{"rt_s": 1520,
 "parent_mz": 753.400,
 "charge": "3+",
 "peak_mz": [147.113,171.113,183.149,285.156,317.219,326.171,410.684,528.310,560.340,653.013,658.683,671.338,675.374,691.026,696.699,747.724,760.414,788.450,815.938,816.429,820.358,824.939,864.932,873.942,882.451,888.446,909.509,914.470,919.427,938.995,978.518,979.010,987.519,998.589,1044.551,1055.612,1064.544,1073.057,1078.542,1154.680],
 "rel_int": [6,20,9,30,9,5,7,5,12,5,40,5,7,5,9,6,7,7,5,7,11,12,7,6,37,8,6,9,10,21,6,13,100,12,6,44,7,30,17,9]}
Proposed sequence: IGNPLDENNHVGPIIDKDAVK 0.99
Mods: none
Monoisotopic mass: 2257.1703 Da
Intensity explained: 83%
Cleavages seen: 15 of 20
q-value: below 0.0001
From protein: aldehyde dehydrogenase (NAD(+)) (Celly_1128, F0RFK8)
Observed mass: 2257.178 Da
Order not fixed by the main ion series: N8-H10, P13-I14, K17-D18, A19-V20
Annotation: y1 (147.113) | b2 (171.113) | b3 (285.156) | y3 (317.219) | internal PLD (326.171) | y10^2+ (528.310) | y5 (560.340) | y18^3+ (658.683) | y6 (675.374) | y19^3+ (696.699) | prec-17^3+ (747.724) | y14^2+ (760.414) | y7 (788.450) | y15-18^2+ (815.938) | y15-17^2+ (816.429) | y15^2+ (824.939) | y16-17^2+ (873.942) | y16^2+ (882.451) | y17^2+ (938.995) | y18-18^2+ (978.518) | y18-17^2+ (979.010) | y18^2+ (987.519) | y9 (998.589) | y19^2+ (1044.551) | y10 (1055.612) | y20-17^2+ (1064.544) | y20^2+ (1073.057) | y11 (1154.680)

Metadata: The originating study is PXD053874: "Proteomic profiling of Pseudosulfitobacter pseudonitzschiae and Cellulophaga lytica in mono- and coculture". Species listed for the study: Cellulophaga lytica and Pseudosulfitobacter pseudonitzschiae. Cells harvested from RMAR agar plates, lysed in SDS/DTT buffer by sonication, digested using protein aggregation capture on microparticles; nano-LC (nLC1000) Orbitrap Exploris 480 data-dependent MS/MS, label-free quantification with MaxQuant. Experimental condition: material: cells from agar colonies; medium: RMAR agar (1.2% agar). The proteins had been digested by trypsin. MS/MS on Orbitrap Exploris 480, fragmentation by HCD.